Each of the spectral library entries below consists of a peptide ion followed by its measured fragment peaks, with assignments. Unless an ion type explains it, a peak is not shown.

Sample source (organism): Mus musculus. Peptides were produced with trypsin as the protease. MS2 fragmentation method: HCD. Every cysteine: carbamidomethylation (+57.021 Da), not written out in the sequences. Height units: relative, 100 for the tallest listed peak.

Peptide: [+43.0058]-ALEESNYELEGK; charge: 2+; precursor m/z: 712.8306
  102.0554   18 <Imm-E>
  115.0505   35 <b1>
  129.1024   31 <y1-H2O>
  136.0759   18 <Imm-Y>
  147.1128   16 <y1>
  186.1239   14 <y2-H2O>
  200.1396   31 <a2>
  202.0820   13 <internal-SN>
  204.1345   92 <y2>
  215.1391   37 <internal-LE-CO>
  228.1345   100 <b2>
  241.0822   20 <internal-EE-H2O>
  243.1342   68 <internal-LE>
  259.0925   31 <internal-EE>
  293.1134   12 <internal-YE>
  315.1663   40 <y3-H2O>
  333.1770   48 <y3>
  357.1772   41 <b3>
  372.1772   27 <internal-LEE>
  446.2610   76 <y4>
  486.2216   12 <b4>
  494.1888   21 <internal-ESNY>
  557.2938   13 <y5-H2O>
  575.3038   47 <y5>
  738.3672   39 <y6>
  852.4104   37 <y7>
  939.4425   100 <y8>
  1050.4762   23 <y9-H2O>
  1068.4846   86 <y9>
  1179.5132   21 <y10-H2O>
  1197.5270   59 <y10>
Match probability: 0.90

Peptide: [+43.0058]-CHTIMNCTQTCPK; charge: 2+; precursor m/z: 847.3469
  110.0717   89 <Imm-H>
  129.1024   17 <y1-H2O>
  147.1128   9 <y1>
  226.1555   9 <y2-H2O>
  239.1145   27 <internal-HT>
  244.1661   100 <y2>
  341.1031   45 <b2>
  404.1964   31 <y3>
  424.1402   40 <b3-H2O>
  442.1504   50 <b3>
  505.2443   18 <y4>
  537.2256   39 <b4-H2O>
  555.2364   13 <b4>
  734.3514   14 <y6>
  745.8270   9 <y12(2+)>
  894.3830   10 <y7>
  1008.4236   44 <y8>
  1139.4705   91 <y9>
  1252.5557   58 <y10>
  1353.6021   42 <y11>
Match probability: 0.90